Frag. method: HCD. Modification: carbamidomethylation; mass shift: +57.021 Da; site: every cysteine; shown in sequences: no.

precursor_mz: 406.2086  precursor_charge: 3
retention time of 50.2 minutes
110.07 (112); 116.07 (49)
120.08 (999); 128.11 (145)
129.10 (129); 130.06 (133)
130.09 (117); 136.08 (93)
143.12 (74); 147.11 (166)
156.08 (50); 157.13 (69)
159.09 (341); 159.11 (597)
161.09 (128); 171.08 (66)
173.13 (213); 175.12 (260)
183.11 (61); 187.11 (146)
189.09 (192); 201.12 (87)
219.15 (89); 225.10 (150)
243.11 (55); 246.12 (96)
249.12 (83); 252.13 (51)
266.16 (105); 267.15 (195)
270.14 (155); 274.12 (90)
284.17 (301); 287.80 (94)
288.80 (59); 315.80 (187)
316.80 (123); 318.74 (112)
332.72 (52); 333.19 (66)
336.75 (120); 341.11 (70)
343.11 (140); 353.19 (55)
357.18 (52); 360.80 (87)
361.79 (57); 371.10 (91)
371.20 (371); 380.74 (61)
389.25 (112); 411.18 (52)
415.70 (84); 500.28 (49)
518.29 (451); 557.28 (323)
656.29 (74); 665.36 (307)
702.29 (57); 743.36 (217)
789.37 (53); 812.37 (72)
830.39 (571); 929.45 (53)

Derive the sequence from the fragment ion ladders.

Precursor neutral mass is 1215.604 Da (m/z 406.2086, charge state 3+).

y ions, from the C-terminus, starting at water plus a proton (19.018):
y1 147.11: +128.09 = K
y2 284.17: +137.06 = H
y3 371.20: +87.03 = S
y4 557.28: +186.08 = W
y5 743.36: +186.08 = W
y6 830.39: +87.03 = S
Going from the last y ion to the whole peptide (MH+): 386.22 = a gap, left open

Sequence with mass gaps: [gap 386.22]SWWSHK.

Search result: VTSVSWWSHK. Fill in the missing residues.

386.22 = VTSV (calculated 386.217)
Total: 1215.604 Da calculated, 1215.604 Da from the precursor.

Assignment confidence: 0.99
Peak assignments:
ion	m/z
y1+ +K	147.11
y2+ +H	284.17
y3+ +S	371.20
y4+ +W	557.28
y5+ +W	743.36
y6+ +S	830.39
y6++	415.70
b2+ +VT	201.12
y1-H2O+	129.10
y1-NH3+	130.09
y2-H2O+	266.16
y3-H2O+	353.19
y6-H2O+	812.37
b2-H2O+	183.11
b3-H2O+	270.14
a2+	173.13
internal-WSH	411.18
immonium H	110.07
immonium W	159.09